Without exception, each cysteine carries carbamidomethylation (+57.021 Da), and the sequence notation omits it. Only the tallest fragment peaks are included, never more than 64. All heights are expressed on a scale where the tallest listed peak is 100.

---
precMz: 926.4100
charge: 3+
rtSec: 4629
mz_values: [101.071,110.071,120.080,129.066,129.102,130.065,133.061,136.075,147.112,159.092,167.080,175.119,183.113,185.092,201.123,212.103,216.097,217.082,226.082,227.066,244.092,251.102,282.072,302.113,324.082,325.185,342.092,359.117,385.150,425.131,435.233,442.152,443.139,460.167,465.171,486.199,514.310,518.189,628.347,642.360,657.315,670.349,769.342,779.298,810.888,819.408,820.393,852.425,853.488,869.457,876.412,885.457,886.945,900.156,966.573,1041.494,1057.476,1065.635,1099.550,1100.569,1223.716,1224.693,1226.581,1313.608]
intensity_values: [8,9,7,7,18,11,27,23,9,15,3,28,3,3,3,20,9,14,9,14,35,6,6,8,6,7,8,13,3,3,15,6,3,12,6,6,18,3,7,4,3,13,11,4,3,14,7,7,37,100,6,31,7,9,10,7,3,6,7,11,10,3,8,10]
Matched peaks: y1 +R (175.119), y4 +PNK (514.310), y5 +N (628.347), y8 +PGS (869.457), y8^2 (435.233), y10 +GD (1041.494), y12 +GQ (1226.581), y13 +S (1313.608), y13^2 (657.315), y16^2 +PNL (819.408), y17^2 +N (876.412), b2 +DQ (244.092), b3 +D (359.117), b4 +T (460.167), y8-NH3 (852.425), y16-NH3^2 (810.888), y20-NH3^2 (1057.476), b2-H2O (226.082), b2-NH3 (227.066), b3-NH3 (342.092), b4-H2O (442.152), b4-NH3 (443.139), a2 (216.097), int LS-H2O (183.113), int LS (201.123), int NP (212.103), int DT (217.082), int WD (302.113), int PNL (325.185), int DTWD (518.189), immonium Q (101.071), immonium Y (136.075), immonium W (159.092)
Proposed sequence: DQDTWDYTNPNLSGQGDPGSNPNKR at M+1 [85%] / DQDTWDYTN(+0.98)PNLSGQGDPGSNPNKR [5%]
Mods: none | Explained intensity: 60% | Species: Homo sapiens | Observed mass: 2776.208 Da (M+1 peak) | Order not shown by the fragments: D1-Q2, W5-T8, P10-L12, G14-Q15, G16-D17, P18-S20, P22-K24

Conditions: Sample origin: Homo sapiens. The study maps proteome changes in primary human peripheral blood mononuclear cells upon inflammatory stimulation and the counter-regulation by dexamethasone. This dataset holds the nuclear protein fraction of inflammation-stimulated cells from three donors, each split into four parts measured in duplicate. Sample details: material: peripheral blood mononuclear cells; treatment: inflammatory stimulation; extract: nuclear proteins; method: Q Exactive LC-MS/MS. The technique used to fragment the peptides was HCD.